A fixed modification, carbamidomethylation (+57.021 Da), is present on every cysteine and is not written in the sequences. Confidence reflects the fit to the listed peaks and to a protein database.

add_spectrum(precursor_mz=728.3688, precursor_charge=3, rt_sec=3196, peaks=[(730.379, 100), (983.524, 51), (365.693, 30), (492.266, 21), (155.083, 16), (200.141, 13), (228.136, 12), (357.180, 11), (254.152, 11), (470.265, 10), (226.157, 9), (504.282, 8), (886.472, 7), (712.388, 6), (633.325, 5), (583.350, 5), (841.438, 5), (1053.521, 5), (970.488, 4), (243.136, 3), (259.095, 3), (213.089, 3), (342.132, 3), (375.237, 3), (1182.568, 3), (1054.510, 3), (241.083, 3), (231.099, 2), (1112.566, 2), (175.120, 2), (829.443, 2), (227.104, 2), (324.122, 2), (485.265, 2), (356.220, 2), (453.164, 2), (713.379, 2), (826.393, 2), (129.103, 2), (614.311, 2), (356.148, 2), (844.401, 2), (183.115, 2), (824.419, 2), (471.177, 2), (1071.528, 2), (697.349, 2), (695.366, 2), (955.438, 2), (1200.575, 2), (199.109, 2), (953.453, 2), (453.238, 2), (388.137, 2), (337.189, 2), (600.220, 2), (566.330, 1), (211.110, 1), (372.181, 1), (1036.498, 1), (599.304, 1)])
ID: NLELLEEETEPGVPEESLR (99%)
Calculated mass: 2182.0641 Da
Mass error: +9.4 ppm
Share of listed intensity explained: 90%
Organism: Homo sapiens
Annotated peaks: y1 175.120; y3 375.237; y4 504.282; y5 633.325; y6 730.379; y6(2+) 365.693; y7 829.443; y8 886.472; y9 983.524; y9(2+) 492.266; y10 1112.566; b2 228.136; b3 357.180; b4 470.265; b5 583.350; b6 712.388; b7 841.438; b8 970.488; b9 1071.528; b10 1200.575; b2-NH3 211.110; b4-NH3 453.238; b6-NH3 695.366; b8-NH3 953.453; b9-H2O 1053.521; b9-NH3 1054.510; b10-H2O 1182.568; a2 200.141; internal PG 155.083; internal EP-CO 199.109; internal ET-H2O 213.089; internal EP 227.104; internal ET 231.099; internal EE-H2O 241.083; internal LE 243.136; internal PGV 254.152; internal EE 259.095; internal PEE 356.148; internal LEL 356.220; internal LEE 372.181; internal EEE 388.137; internal ELLE 485.265

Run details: Source organism: Homo sapiens. Digested with trypsin. Peptides were fragmented with HCD.